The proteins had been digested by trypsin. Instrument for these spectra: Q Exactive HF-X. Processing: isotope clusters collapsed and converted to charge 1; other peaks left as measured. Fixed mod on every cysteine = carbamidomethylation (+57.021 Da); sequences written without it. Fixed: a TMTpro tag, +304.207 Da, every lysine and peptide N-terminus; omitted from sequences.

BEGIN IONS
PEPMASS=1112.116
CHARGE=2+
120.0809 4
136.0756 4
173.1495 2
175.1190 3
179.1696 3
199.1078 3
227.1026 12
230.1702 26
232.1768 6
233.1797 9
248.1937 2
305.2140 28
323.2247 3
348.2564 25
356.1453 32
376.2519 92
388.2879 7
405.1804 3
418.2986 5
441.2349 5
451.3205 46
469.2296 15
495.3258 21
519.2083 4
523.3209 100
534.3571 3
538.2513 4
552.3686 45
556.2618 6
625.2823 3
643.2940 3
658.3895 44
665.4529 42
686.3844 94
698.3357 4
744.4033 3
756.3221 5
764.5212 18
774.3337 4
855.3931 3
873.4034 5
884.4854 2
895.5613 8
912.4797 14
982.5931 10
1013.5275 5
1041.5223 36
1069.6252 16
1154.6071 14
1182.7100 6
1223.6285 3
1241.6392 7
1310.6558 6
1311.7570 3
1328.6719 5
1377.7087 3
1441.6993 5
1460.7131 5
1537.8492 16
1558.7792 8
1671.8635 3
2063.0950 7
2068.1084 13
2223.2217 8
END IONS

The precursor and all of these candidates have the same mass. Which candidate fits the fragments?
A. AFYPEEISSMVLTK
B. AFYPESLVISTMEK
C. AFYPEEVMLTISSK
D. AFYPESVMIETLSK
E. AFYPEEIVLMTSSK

A fits best.

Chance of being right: 99%
Peak labels:
mz,ion
523.3209,b2
686.3844,b3
376.2519,b1
451.3205,y1
552.3686,y2
658.3895,a3
665.4529,y3
1041.5223,b6
356.1453,internal PEE
305.2140,cleaved tag
348.2564,a1
495.3258,a2
764.5212,y4
1069.6252,y7
1537.8492,y11
469.2296,internal PEEI
1154.6071,b7
912.4797,b5
227.1026,internal PE
982.5931,y6
2223.2217,precursor
1558.7792,b11
895.5613,y5
1241.6392,b8
1310.6558,b9-H2O
1182.7100,y8
556.2618,internal PEEIS
1441.6993,b10-H2O
1328.6719,b9
1013.5275,a6
136.0756,imm Y
519.2083,internal YPEE
120.0809,imm F
199.1078,internal PE-CO
1671.8635,b12
534.3571,y2-H2O
643.2940,internal PEEISS
1223.6285,b8-H2O
405.1804,internal SSMV
1311.7570,y9
884.4854,a5